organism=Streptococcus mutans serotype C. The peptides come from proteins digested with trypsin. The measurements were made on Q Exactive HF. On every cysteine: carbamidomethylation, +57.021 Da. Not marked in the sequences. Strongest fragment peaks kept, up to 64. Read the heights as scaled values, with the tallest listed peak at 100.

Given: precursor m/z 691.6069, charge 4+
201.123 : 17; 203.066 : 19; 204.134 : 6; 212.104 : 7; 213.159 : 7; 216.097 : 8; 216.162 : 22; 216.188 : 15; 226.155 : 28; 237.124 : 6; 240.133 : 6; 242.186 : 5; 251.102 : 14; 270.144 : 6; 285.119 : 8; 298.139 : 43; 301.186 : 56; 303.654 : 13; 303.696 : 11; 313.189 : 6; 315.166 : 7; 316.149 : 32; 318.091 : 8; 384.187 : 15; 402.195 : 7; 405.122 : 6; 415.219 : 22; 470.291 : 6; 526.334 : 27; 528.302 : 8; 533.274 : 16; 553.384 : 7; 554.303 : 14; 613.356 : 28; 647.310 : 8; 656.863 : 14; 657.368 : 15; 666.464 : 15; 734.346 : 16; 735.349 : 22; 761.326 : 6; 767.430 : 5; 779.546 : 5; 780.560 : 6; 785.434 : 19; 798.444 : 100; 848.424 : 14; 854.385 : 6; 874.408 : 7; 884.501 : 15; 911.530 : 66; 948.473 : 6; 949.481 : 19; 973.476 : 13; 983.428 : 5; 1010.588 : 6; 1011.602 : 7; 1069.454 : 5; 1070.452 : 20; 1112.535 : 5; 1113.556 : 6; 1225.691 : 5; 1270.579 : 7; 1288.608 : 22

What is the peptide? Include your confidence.
DSIVLKEVSSDDYSGGTVIGQSPKPGK
Confidence in the match: 99%

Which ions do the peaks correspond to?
{"204.134": "y_2", "301.186": "y_3", "526.334": "y_5", "613.356": "y_6", "798.444": "y_8", "911.530": "y_9", "1010.588": "y_10", "1225.691": "y_13", "656.863": "y_14^2", "203.066": "b_2", "316.149": "b_3", "415.219": "b_4", "528.302": "b_5", "785.434": "b_7", "884.501": "b_8", "1288.608": "b_12", "298.139": "b_3-H2O", "767.430": "b_7-H2O", "201.123": "internal SI", "213.159": "internal IV", "216.097": "internal QS", "226.155": "internal PK", "242.186": "internal LK", "251.102": "internal YS", "313.189": "internal SPK", "315.166": "internal GGTV", "318.091": "internal SDD", "405.122": "internal SSDD", "657.368": "y_14^2 M+1"}

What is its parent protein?
Serine/threonine-protein kinase StkP (pknB, A0AAX1K050), residues 463 to 489.

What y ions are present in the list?
y2, y3, y5, y6, y8, y9, y10, y13 and y14.

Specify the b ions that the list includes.
b2, b3, b4, b5, b7, b8 and b12.